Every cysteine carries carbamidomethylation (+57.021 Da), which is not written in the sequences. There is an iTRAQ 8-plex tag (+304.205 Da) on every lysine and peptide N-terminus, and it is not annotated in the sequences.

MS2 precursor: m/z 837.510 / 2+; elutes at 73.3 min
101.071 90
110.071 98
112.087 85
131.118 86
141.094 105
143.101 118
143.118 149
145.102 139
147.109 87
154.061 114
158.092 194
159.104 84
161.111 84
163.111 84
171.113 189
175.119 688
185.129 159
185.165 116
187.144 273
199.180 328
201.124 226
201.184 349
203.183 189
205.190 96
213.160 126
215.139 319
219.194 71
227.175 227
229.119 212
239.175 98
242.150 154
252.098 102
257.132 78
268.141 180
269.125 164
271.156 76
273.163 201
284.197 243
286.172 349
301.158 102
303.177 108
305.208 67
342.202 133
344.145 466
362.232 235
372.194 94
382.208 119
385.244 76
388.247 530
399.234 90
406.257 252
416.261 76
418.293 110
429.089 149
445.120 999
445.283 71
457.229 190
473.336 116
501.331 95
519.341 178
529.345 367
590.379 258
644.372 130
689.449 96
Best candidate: TIAVLLDDILQR (99%)
PTMs: only the fixed ones | Calculated monoisotopic mass: 1673.0030 Da | Explained intensity: 32% | Bonds covered: 9 of 11 | Order not shown by the fragments: L5-D7
Fragment ions:
- 101.071: Q immonium
- 112.087: R-NH3 immonium
- 158.092: y1-NH3+
- 175.119: y1+
- 284.197: internal IAV
- 303.177: y2+
- 305.208: cleaved tag
- 342.202: internal LLD
- 344.145: internal LDD
- 399.234: y3-NH3+
- 406.257: b1+
- 416.261: y3+
- 457.229: internal LLDD
- 501.331: b2-H2O+
- 519.341: b2+
- 529.345: y4+
- 590.379: b3+
- 644.372: y5+
- 689.449: b4+

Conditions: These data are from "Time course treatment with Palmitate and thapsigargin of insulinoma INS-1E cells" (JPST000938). The origin of the sample is Rattus rattus. The sample: material: INS-1E insulinoma cells; strain: INS-1E. Proteins were proteolysed with trypsin. MS instrument: LTQ Orbitrap Velos | fragmentation: HCD.